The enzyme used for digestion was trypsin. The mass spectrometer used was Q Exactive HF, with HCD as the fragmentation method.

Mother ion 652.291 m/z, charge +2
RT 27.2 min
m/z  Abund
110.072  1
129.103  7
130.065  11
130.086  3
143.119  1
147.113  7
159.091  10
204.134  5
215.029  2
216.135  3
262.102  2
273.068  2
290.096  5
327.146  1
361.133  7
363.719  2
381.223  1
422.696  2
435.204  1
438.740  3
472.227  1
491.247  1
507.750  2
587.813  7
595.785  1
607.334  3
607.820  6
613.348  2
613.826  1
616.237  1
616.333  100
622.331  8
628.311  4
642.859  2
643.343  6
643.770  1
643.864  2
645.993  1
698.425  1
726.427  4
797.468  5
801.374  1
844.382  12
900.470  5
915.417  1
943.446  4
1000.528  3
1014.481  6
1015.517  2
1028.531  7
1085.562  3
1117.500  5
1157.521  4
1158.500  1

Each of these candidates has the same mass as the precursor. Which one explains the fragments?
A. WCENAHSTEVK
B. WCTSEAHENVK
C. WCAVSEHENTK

The answer is C.

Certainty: firm, 99%
Annotated peaks: y1 147.113 | y4 491.247 | y5 628.311 | y7 844.382 | y7^2+ 422.696 | y8 943.446 | y8^2+ 472.227 | y9 1014.481 | y9^2+ 507.750 | y10 1117.500 | b2 290.096 | b3 361.133 | y1-18 129.103 | y1-17 130.086 | a2 262.102 | precursor-17^2+ 643.770 | H immonium 110.072 | W immonium 159.091